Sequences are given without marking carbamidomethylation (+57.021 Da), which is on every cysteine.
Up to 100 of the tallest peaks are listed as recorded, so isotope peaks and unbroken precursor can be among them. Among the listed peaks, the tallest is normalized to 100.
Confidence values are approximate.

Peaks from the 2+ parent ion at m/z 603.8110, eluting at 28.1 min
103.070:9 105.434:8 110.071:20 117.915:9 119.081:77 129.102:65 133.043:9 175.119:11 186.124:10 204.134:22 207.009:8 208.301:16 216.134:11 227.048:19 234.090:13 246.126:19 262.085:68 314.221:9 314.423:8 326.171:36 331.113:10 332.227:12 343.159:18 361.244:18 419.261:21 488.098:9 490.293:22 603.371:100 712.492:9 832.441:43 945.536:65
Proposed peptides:
- TCLDNLASKGK (prob. 0.99)
PTMs: only the fixed ones | Precursor error: +0.0 ppm | Bond coverage: 5 of 10 | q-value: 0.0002 | Protein's organism: Homo sapiens | Measured neutral mass: 1205.607 Da
Interpreted peaks:
  262.09 b2+
  945.54 y9+
  129.10 y1-H2O+
  204.13 y2+
  490.29 y5+
  419.26 y4+
  343.16 internal-LDN
  234.09 a2+
  332.23 y3+
  186.12 y2-H2O+
  133.04 imm. C(cam)

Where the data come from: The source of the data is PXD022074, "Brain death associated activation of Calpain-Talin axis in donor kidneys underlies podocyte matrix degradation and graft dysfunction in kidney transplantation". Sample source (organism): Homo sapiens. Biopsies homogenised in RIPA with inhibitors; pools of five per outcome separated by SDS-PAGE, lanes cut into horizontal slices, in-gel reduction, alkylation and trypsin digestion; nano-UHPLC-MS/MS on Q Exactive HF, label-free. The sample: run type: fraction series; material: kidney cortex biopsy, pooled; fraction: gel slice 05. The protein sample was treated with trypsin for digestion. Tandem mass spectra were obtained on Q Exactive HF.